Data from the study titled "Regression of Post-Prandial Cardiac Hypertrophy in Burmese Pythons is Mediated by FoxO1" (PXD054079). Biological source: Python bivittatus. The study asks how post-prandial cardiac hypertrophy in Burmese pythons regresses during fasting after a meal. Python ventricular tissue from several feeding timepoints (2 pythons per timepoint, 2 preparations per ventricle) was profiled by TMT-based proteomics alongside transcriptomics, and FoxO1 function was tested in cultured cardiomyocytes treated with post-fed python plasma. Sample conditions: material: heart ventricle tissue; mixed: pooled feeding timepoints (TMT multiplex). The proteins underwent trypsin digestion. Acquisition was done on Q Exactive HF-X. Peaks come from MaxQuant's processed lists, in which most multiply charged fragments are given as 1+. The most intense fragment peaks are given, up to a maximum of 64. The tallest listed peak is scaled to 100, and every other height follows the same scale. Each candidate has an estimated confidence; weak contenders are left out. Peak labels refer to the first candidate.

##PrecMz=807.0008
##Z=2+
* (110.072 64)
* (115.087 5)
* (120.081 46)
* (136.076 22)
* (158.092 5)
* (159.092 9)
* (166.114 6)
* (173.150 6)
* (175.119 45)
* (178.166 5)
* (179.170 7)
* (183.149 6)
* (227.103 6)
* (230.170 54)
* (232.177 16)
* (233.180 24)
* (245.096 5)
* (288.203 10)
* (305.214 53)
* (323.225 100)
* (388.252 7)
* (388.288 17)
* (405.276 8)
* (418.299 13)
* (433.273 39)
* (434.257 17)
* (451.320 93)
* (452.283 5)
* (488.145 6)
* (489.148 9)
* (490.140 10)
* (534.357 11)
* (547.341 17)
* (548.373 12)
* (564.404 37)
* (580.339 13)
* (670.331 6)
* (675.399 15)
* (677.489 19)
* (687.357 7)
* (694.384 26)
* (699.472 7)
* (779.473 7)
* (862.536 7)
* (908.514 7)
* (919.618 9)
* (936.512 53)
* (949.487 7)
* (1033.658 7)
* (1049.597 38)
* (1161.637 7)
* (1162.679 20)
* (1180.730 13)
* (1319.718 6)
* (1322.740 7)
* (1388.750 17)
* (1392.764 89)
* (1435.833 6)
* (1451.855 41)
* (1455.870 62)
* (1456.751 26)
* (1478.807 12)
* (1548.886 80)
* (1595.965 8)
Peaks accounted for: 120.081 = imm F, 305.214 = cleaved tag, 405.276 = a(1), 433.273 = b(1), 451.320 = y(1), 564.404 = y(2), 580.339 = b(2), 677.489 = y(3), 694.384 = b(3), 908.514 = a(5), 919.618 = y(5), 936.512 = b(5), 1033.658 = y(6), 1049.597 = b(6), 1162.679 = b(7), 1180.730 = y(7)
First choice: (+304.21)-QFNLEIIK(+304.21)
How sure: confident, 99%
Theoretical neutral mass: 1611.9845 Da | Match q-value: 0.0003 | Organism: Python bivittatus | Neutral mass: 1611.987 Da